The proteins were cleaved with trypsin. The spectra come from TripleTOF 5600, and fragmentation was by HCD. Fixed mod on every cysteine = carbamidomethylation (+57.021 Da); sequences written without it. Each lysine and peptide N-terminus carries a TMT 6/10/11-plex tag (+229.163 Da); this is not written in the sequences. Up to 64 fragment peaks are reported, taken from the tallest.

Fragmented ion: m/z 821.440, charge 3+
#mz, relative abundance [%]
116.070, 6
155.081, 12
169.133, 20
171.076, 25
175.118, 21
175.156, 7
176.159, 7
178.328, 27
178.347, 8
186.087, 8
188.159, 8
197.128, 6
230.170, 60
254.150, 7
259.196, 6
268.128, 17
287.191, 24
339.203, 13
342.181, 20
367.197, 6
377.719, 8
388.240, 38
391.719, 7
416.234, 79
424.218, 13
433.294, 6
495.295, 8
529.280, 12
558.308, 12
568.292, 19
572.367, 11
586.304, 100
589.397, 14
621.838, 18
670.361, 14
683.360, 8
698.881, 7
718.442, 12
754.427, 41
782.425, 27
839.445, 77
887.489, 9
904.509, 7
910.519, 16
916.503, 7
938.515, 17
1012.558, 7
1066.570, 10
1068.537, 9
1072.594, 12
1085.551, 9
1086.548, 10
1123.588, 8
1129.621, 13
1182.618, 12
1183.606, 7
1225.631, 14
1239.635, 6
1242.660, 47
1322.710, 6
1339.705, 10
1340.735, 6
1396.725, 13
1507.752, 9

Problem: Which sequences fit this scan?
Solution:
- GEP(+15.99)GPVGVQGPP(+15.99)GPAGEEGKR	0.90

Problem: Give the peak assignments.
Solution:
175.12 y1
589.40 y3
718.44 y4
904.51 y6
1072.59 y8
1129.62 y9
1242.66 y10
621.84 y10^2
1339.71 y11
670.36 y11^2
1396.73 y12
698.88 y12^2
287.19 b1
416.23 b2
529.28 b3
586.30 b4
683.36 b5
782.43 b6
839.45 b7
938.52 b8
1066.57 b9
1123.59 b10
572.37 y3-NH3
887.49 y6-NH3
1225.63 y10-NH3
1507.75 y13-NH3
568.29 b4-H2O
259.20 a1
388.24 a2
558.31 a4
754.43 a6
910.52 a8
155.08 int GP
169.13 int PV-CO
171.08 int P(+15.99)G
186.09 int QG
197.13 int PV
254.15 int GPV
268.13 int P(+15.99)GP
367.20 int P(+15.99)GPV
424.22 int P(+15.99)GPVG
230.17 cleaved tag

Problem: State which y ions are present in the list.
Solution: y1, y3, y4, y6, y8, y9, y10, y11 and y12.